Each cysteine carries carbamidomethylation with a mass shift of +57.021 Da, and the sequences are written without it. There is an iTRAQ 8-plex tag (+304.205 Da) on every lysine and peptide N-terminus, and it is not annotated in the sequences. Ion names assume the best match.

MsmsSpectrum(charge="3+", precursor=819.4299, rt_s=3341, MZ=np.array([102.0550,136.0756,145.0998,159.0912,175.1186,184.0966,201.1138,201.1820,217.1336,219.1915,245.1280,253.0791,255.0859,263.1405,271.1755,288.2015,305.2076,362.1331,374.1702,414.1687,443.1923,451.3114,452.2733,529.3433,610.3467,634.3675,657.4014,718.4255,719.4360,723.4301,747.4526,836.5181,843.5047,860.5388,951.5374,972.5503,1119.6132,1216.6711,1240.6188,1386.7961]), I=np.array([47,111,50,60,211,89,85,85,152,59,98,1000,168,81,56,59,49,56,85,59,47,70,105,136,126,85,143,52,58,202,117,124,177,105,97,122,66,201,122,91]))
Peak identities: [(175.1186, "y1 +R"), (288.2015, "y2 +L"), (529.3433, "y5 +GAI"), (657.4014, "y6 +Q"), (843.5047, "y8 +SV"), (972.5503, "y9 +E"), (1119.6132, "y10 +F"), (1216.6711, "y11 +P"), (452.2733, "b1 +F"), (610.3467, "b3 +TG"), (723.4301, "b4 +L"), (836.5181, "b5 +I"), (951.5374, "b6 +D"), (1240.6188, "b8 +CE"), (271.1755, "y2-17"), (374.1702, "EPF internal"), (102.0550, "E immonium")]
Top hit: FTGLIDCEPFESVQGAILR
Certainty: firm, 99%
Other contenders: none in contention
Modified residues: only the fixed ones
Calculated monoisotopic mass: 2455.2724 Da
Error: -1.8 ppm

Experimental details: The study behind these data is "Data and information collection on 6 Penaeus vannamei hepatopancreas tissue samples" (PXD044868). The sample was sourced from Penaeus vannamei. Conditions of this sample: material: hepatopancreas; treatment: white spot syndrome virus infection; time: 12 h post infection. Protein digestion was performed with trypsin. Measured on Q Exactive HF.